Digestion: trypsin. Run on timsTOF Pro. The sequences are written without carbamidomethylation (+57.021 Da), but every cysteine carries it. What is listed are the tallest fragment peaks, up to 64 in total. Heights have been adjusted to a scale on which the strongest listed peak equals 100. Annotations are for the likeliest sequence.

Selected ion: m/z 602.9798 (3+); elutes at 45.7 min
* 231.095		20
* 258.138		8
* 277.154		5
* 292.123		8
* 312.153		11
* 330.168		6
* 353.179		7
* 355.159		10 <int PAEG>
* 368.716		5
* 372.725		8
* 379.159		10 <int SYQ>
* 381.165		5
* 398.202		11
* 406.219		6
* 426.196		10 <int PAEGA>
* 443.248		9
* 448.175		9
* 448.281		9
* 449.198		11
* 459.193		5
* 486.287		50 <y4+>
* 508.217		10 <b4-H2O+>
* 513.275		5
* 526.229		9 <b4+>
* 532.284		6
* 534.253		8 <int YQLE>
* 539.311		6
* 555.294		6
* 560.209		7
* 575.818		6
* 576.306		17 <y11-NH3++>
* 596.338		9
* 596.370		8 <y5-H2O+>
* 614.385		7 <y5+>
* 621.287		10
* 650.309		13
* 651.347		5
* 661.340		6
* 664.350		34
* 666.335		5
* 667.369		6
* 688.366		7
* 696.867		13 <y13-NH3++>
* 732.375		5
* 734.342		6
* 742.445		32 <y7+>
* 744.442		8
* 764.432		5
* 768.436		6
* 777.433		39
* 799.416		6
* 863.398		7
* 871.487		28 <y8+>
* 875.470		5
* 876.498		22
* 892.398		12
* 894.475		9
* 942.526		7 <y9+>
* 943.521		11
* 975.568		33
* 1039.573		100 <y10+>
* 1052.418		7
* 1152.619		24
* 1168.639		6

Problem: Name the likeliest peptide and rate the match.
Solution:
1. FSYQLEPAEGAKPIEK: secure

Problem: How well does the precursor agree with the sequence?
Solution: -1.3 ppm, based on a calculated m/z of 602.9806.

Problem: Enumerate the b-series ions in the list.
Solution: b4.

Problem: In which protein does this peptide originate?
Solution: LOW QUALITY PROTEIN: vitellogenin 3, phosvitinless (vtg3, A0A9Q9YLM5, Cyprinus carpio), residues 1002 to 1017; the same sequence is also encoded elsewhere (other genes: 17).